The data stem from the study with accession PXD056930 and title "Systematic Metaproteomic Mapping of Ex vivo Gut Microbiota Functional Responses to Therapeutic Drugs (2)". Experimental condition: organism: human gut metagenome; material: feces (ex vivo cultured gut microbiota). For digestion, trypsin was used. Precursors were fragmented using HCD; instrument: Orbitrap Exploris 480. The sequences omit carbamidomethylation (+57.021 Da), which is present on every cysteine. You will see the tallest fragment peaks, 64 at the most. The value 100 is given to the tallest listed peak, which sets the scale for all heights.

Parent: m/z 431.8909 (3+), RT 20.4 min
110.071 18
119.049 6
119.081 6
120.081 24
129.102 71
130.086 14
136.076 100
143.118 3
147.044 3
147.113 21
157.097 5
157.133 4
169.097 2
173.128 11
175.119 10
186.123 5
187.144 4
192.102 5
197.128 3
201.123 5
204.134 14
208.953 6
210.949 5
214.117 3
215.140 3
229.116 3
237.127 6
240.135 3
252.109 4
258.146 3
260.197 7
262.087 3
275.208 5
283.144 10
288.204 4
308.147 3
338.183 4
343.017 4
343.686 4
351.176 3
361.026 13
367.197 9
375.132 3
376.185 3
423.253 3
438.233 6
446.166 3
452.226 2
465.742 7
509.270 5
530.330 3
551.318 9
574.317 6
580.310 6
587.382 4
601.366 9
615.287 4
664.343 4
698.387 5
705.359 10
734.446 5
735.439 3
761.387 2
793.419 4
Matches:
* YTVHNVAAAYGK - 99%
Modified residues: none | Calculated mass: 1292.6513 Da | Backbone bonds with an ion: 9 of 11 | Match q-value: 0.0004 | Measured neutral mass: 1292.651 Da | Residues the ladder does not order: Y1-V3
Explained peaks:
110.071 18 imm H
119.049 6 ?
119.081 6 ?
120.081 24 ?
129.102 71 y1-H2O
130.086 14 y1-NH3
136.076 100 imm Y
143.118 3 ?
147.044 3 ?
147.113 21 y1
157.097 5 ?
157.133 4 ?
169.097 2 ?
173.128 11 ?
175.119 10 ?
186.123 5 y2-H2O
187.144 4 ?
192.102 5 ?
197.128 3 ?
201.123 5 ?
204.134 14 y2
208.953 6 ?
210.949 5 ?
214.117 3 internal AAA
215.140 3 ?
229.116 3 ?
237.127 6 ?
240.135 3 ?
252.109 4 ?
258.146 3 ?
260.197 7 ?
262.087 3 ?
275.208 5 ?
283.144 10 ?
288.204 4 ?
308.147 3 b5^2+
338.183 4 internal TVH
343.017 4 ?
343.686 4 ?
351.176 3 internal VHN
361.026 13 ?
367.197 9 y3
375.132 3 ?
376.185 3 ?
423.253 3 ?
438.233 6 y4
446.166 3 ?
452.226 2 internal TVHN
465.742 7 y9^2+
509.270 5 y5
530.330 3 ?
551.318 9 ?
574.317 6 ?
580.310 6 y6
587.382 4 ?
601.366 9 ?
615.287 4 b5
664.343 4 ?
698.387 5 ?
705.359 10 ?
734.446 5 ?
735.439 3 ?
761.387 2 ?
793.419 4 y8